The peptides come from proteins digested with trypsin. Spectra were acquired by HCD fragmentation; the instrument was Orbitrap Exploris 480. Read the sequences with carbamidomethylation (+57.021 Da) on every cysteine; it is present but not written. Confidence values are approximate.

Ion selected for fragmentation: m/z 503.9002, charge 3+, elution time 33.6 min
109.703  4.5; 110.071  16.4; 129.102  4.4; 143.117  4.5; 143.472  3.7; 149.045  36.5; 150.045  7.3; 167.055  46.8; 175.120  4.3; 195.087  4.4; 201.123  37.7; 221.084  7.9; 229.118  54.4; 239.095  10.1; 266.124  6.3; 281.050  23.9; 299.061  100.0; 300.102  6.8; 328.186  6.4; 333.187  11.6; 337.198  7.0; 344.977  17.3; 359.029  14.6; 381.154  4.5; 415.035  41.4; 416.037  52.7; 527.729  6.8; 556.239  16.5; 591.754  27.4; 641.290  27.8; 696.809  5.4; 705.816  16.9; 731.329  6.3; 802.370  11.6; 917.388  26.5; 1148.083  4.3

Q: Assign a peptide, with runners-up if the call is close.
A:
- VEVAGHDATCHTGR [confident]

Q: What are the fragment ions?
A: 110.071 Imm-H; 175.120 y1; 195.087 internal GH; 201.123 a2; 229.118 b2; 266.124 internal AGH; 328.186 b3; 333.187 y3; 381.154 internal AGHD; 527.729 y9(2+); 556.239 y10(2+); 591.754 y11(2+); 641.290 y12(2+); 696.809 y13-H2O(2+); 705.816 y13(2+); 731.329 y6; 802.370 y7; 917.388 y8

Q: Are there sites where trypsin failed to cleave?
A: No.

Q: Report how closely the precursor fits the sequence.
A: m/z calculated: 503.9003. Resulting error: -0.2 ppm.